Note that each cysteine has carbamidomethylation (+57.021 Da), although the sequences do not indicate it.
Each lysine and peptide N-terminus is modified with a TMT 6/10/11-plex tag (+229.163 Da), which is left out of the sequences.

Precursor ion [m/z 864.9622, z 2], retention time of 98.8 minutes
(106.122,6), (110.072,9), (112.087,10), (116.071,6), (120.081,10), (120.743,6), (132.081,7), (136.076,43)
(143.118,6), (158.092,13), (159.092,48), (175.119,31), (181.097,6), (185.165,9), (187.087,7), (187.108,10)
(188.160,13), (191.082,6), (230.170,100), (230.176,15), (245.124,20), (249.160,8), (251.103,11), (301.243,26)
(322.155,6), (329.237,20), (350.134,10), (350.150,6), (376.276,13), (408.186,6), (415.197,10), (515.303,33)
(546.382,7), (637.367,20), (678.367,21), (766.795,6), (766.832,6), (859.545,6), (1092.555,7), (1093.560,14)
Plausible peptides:
1. VADYWLDVLYSR (fairly confident, 90%)
Modifications: only the fixed ones; Formula: C79[13C]4H122N17[15N]O22; Intensity explained: 71%; Neutral mass: 1727.910 Da; Residues whose order the peaks leave open: A2-D3, W5-D7, V8-S11
Peak annotations:
(106.122,6) = unknown, (110.072,9) = unknown, (112.087,10) = Imm-R-NH3, (116.071,6) = unknown, (120.081,10) = unknown, (120.743,6) = unknown, (132.081,7) = unknown, (136.076,43) = Imm-Y
(143.118,6) = unknown, (158.092,13) = y1-NH3, (159.092,48) = Imm-W, (175.119,31) = y1, (181.097,6) = unknown, (185.165,9) = unknown, (187.087,7) = unknown, (187.108,10) = unknown
(188.160,13) = unknown, (191.082,6) = unknown, (230.170,100) = cleaved tag, (230.176,15) = unknown, (245.124,20) = y2-NH3, (249.160,8) = unknown, (251.103,11) = internal-YS, (301.243,26) = a1
(322.155,6) = internal-YW-CO, (329.237,20) = b1, (350.134,10) = internal-ADY, (350.150,6) = internal-YW, (376.276,13) = unknown, (408.186,6) = y3-NH3, (415.197,10) = internal-WLD, (515.303,33) = b3
(546.382,7) = unknown, (637.367,20) = y5, (678.367,21) = b4, (766.795,6) = unknown, (766.832,6) = unknown, (859.545,6) = unknown, (1092.555,7) = b7, (1093.560,14) = unknown

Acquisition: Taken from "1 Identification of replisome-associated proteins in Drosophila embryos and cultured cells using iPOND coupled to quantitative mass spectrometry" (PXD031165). This sample is of Drosophila melanogaster origin. Sample details: material: whole embryos; time: 3-5 h after egg laying (post-MZT); extract: iPOND streptavidin pull-down of EdU-labelled nascent chromatin; multiplexed conditions: EdU pulse and thymidine chase replicates. Digestion of the proteins employed trypsin. The peptide ions were fragmented by HCD.